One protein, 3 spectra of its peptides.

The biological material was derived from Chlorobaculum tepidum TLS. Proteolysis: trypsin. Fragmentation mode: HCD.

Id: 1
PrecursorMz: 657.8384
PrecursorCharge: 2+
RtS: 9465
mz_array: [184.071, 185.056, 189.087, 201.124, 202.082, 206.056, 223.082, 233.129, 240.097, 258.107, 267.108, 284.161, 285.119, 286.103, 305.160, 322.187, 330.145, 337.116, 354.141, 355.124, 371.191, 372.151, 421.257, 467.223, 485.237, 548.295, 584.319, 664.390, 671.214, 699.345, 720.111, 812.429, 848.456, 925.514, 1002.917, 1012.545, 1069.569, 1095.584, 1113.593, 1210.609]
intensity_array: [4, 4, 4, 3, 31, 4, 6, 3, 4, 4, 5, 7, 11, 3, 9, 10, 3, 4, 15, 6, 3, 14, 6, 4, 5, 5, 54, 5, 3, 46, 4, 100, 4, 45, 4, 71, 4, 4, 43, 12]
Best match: NSTSILDYVFR
Reliability: 0.99
Alternative assignments: nothing close
Assignments:
  184.071 b2-18
  185.056 b2-17
  189.087 internal-ST
  201.124 internal-SI
  202.082 b2
  285.119 b3-18
  286.103 b3-17
  305.160 y2-17
  322.187 y2
  372.151 b4-18
  421.257 y3
  485.237 b5-18
  548.295 y9-18(2+)
  584.319 y4
  699.345 y5
  812.429 y6
  925.514 y7
  1012.545 y8
  1095.584 y9-18
  1113.593 y9

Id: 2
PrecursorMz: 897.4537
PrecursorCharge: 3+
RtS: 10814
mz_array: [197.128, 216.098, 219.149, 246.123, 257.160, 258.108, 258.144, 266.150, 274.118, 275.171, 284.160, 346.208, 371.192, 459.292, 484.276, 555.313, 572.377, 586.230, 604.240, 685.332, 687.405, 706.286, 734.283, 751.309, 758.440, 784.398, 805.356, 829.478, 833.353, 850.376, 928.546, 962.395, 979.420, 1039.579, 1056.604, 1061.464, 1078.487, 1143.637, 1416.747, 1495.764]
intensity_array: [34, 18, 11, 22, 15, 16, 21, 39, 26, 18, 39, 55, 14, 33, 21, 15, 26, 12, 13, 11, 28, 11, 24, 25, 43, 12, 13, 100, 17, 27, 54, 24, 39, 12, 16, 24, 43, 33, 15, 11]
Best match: VFEM[Oxidation]NNVEVPVSWSQVAADILAQK
Reliability: 0.99
Alternative assignments: nothing close
Assignments:
  197.128 internal-VP
  216.098 internal-SQ
  219.149 a2
  246.123 internal-SW-28
  257.160 y2-18
  258.108 internal-AAD
  258.144 y2-17
  266.150 internal-PVS-18
  274.118 internal-SW
  275.171 y2
  284.160 internal-PVS
  346.208 y3
  371.192 internal-AADI
  459.292 y4
  572.377 y5
  685.332 internal-PVSWSQ
  687.405 y6
  734.283 b6-17
  751.309 b6
  758.440 y7
  829.478 y8
  833.353 b7-17
  850.376 b7
  928.546 y9
  962.395 b8-17
  979.420 b8
  1039.579 y10-17
  1056.604 y10
  1061.464 b9-17
  1078.487 b9
  1143.637 y11
  1416.747 y13

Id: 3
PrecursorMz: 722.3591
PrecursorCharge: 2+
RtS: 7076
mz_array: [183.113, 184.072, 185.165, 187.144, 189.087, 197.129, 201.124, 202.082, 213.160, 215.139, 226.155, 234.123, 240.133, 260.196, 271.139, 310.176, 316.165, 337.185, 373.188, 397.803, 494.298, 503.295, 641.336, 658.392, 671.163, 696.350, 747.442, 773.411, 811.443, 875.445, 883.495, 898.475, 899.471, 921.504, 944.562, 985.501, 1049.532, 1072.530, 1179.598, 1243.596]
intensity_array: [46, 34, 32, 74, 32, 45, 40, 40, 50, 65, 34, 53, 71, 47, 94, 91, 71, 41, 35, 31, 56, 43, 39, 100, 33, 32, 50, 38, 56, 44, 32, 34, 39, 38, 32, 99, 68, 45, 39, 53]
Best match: LSGGGSSSGLM[Oxidation]SFLK
Reliability: 0.99
Alternative assignments: nothing close
Assignments:
  183.113 b2-18
  184.072 internal-SGG-18
  201.124 b2
  202.082 internal-SGG
  240.133 b3-18
  260.196 y2
  494.298 y4
  641.336 y5
  747.442 y7-64
  811.443 y7
  898.475 y8
  921.504 y9-64
  985.501 y9
  1072.530 y10
  1179.598 y13-64
  1243.596 y13

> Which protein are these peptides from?
Vitamin B12-dependent ribonucleotide reductase (CT0578, Q8KEV4).

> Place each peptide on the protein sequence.
VFEMNNVEVPVSWSQVAADILAQK (10-33), LSGGGSSSGLMSFLK (204-218), NSTSILDYVFR (1012-1022).

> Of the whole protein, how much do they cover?
Covered residues: 50/1129 (4%).